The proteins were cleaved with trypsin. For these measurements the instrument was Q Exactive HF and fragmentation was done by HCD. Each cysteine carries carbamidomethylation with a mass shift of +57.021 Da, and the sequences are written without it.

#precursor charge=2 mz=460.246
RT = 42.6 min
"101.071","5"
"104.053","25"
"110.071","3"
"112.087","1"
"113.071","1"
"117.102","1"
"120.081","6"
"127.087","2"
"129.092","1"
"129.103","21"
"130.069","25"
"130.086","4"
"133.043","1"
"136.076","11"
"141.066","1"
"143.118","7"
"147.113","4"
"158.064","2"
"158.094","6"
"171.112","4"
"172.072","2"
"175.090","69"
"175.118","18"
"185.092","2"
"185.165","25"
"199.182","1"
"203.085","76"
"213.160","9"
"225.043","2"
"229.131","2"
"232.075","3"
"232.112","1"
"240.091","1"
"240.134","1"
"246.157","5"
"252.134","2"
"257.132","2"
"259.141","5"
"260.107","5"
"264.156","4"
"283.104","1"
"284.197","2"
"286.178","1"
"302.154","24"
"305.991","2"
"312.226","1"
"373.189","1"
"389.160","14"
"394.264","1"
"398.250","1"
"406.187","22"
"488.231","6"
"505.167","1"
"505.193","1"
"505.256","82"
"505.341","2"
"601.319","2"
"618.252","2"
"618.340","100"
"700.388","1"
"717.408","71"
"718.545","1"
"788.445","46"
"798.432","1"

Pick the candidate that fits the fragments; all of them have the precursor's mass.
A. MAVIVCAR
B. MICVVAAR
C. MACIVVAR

A, sequence MAVIVCAR.

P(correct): 0.99
Annotation: 175.118: y1; 246.157: y2; 406.187: y3; 505.256: y4; 618.340: y5; 717.408: y6; 788.445: y7; 203.085: b2; 302.154: b3; 158.094: y1-NH3; 229.131: y2-NH3; 389.160: y3-NH3; 488.231: y4-NH3; 601.319: y5-NH3; 700.388: y6-NH3; 175.090: a2; 143.118: internal AV-CO; 171.112: internal AV; 185.165: internal VI-CO; 213.160: internal VI; 232.075: internal CA; 232.112: internal VC-CO; 260.107: internal VC; 284.197: internal AVI; 312.226: internal VIV; 373.189: internal IVC; 104.053: Imm-M; 112.087: Imm-R-NH3; 133.043: Imm-C(cam)